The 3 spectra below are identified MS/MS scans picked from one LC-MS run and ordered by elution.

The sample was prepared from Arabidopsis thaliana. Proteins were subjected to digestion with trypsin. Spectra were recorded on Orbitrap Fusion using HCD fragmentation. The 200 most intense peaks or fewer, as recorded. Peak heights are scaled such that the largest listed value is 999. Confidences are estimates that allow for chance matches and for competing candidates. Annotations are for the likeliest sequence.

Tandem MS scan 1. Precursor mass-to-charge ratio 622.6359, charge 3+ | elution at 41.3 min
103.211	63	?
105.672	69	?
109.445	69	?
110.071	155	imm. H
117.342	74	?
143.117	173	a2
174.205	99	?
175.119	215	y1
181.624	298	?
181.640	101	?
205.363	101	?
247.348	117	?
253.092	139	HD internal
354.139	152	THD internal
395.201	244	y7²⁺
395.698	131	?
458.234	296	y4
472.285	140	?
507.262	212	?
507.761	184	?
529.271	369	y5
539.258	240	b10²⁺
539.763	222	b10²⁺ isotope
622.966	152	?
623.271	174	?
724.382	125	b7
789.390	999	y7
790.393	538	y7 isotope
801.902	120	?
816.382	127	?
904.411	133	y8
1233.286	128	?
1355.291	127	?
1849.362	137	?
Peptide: GLGM[Oxidation]HVITHDPYAPADR
Assignment confidence: 0.90
Precursor error: -1.7 ppm; Explained intensity: 60%; Observed mass: 1864.886 Da

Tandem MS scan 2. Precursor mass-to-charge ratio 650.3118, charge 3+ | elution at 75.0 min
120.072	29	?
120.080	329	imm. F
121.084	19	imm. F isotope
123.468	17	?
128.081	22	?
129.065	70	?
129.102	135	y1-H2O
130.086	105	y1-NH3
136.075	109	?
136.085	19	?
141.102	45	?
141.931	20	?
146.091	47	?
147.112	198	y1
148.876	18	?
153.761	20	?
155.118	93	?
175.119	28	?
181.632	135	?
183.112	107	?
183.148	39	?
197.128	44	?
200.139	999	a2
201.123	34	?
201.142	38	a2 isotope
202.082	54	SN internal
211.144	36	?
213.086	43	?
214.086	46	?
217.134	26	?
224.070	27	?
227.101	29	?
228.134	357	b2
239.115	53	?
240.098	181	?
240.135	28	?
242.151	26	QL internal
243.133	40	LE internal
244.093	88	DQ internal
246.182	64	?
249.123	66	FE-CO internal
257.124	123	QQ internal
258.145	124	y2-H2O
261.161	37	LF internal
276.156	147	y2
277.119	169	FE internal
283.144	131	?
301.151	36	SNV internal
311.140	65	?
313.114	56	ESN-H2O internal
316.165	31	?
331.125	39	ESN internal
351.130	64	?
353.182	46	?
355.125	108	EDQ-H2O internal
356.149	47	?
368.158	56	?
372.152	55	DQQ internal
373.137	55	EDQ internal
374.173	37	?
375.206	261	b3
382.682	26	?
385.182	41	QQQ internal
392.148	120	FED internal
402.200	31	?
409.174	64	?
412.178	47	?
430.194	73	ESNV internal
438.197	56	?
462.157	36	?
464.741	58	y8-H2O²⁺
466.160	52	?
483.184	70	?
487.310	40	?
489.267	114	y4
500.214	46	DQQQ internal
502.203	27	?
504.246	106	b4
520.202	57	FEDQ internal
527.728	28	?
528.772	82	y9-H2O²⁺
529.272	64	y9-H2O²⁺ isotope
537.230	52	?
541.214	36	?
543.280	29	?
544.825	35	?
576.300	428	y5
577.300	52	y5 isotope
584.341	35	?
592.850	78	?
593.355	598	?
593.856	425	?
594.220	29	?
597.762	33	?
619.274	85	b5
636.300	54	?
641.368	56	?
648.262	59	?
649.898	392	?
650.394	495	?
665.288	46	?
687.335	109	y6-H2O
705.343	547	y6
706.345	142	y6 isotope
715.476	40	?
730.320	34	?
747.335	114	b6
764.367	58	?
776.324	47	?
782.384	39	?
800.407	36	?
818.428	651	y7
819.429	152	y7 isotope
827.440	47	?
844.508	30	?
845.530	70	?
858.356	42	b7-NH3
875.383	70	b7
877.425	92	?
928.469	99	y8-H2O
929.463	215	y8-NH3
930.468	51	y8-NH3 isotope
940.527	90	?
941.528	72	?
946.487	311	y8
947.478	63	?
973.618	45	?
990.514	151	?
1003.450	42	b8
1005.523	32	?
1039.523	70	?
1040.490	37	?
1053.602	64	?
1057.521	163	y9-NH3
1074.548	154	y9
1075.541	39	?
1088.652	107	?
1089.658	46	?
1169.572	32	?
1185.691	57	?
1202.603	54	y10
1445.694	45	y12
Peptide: NLFEDQQQQLESNVEK
Assignment confidence: 0.99
Precursor error: -2.0 ppm; Explained intensity: 56%; Observed mass: 1947.914 Da

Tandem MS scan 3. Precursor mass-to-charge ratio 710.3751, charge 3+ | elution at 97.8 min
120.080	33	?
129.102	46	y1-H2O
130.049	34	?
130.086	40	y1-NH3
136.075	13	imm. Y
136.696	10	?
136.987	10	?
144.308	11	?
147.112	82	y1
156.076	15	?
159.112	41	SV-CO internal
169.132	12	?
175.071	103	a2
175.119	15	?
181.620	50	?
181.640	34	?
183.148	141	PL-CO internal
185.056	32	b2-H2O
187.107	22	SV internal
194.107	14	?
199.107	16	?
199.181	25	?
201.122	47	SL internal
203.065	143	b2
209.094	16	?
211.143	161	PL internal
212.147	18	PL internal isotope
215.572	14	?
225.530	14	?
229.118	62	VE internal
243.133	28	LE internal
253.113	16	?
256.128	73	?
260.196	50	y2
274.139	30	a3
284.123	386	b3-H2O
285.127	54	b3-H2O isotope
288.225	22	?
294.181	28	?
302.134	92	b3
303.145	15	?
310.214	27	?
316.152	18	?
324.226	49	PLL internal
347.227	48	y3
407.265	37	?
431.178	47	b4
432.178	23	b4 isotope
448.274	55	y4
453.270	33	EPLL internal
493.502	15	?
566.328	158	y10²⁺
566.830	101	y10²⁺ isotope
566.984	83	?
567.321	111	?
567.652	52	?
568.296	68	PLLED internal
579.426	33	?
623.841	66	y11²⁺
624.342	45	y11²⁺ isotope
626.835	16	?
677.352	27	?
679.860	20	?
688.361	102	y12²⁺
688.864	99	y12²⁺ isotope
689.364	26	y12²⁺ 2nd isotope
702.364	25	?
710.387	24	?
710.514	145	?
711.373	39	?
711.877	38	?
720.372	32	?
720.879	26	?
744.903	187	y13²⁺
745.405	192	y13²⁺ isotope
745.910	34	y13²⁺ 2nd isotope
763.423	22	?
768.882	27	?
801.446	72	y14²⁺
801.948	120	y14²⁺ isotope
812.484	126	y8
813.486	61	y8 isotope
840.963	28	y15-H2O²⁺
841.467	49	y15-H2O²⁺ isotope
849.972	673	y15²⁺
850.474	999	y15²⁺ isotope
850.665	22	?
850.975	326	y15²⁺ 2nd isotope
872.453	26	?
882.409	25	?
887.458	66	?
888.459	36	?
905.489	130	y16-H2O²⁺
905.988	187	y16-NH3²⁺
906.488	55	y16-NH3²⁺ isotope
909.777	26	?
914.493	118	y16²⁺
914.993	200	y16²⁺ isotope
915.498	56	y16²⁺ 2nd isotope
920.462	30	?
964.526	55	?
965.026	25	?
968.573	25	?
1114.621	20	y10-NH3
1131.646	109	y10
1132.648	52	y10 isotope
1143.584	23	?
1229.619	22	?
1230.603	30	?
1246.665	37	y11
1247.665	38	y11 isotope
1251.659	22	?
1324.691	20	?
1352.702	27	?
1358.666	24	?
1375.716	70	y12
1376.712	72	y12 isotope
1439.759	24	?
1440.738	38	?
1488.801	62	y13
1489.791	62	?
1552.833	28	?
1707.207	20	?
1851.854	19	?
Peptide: DSVEPLLEDYRPPGITSLK
Assignment confidence: 0.99
Precursor error: -0.8 ppm; Explained intensity: 77%; Observed mass: 2128.103 Da